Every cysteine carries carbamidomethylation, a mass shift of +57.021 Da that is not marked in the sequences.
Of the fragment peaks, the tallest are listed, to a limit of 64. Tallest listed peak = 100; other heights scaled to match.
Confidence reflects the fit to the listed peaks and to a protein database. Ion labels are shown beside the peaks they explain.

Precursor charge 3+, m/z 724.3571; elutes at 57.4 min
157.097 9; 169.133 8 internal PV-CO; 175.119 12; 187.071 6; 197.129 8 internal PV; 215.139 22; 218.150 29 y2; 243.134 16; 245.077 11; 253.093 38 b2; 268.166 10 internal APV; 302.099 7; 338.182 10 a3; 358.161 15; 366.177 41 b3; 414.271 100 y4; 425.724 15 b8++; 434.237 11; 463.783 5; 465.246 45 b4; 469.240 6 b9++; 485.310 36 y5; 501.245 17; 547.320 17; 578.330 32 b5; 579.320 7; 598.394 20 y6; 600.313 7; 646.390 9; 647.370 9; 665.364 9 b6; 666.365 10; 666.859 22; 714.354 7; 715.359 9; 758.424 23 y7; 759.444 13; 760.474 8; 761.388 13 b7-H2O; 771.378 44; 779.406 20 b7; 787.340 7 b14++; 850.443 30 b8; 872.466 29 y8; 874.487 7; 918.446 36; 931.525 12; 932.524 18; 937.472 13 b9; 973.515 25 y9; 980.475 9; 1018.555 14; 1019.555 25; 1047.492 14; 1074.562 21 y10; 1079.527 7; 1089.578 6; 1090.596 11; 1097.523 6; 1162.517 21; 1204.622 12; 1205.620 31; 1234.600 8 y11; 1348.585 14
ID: DHLVISNASCTTNCLAPVAK
Confidence: 99%
Modified residues: only the fixed ones
Calculated monoisotopic mass: 2170.0511 Da
Matched intensity: 52%
Cleavages seen: 16 of 19
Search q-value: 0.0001
Source protein: Glyceraldehyde-3-phosphate dehydrogenase (gap, A0ABX6ELL7)
Location: 144-163
Neutral mass: 2170.049 Da
Stretches of unproven order: D1-H2, P17-V18, A19-K20
Another precursor seems to contribute: VGEDEFGNVYYR, charge 2, m/z 724.33; its peaks: b2 157.097, y1 175.119, y3 501.245, y4 600.313, y5 714.354, y6 771.378, y7 918.446, y8 1047.492, y9 1162.517, y11 1348.585

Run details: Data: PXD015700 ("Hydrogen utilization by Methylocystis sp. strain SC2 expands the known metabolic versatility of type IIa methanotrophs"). Material from Methylocystis hydrogenophila was analysed. Recorded for this sample: strain: SC2; material: cells. The peptides come from proteins digested with trypsin. For these measurements the instrument was Q Exactive.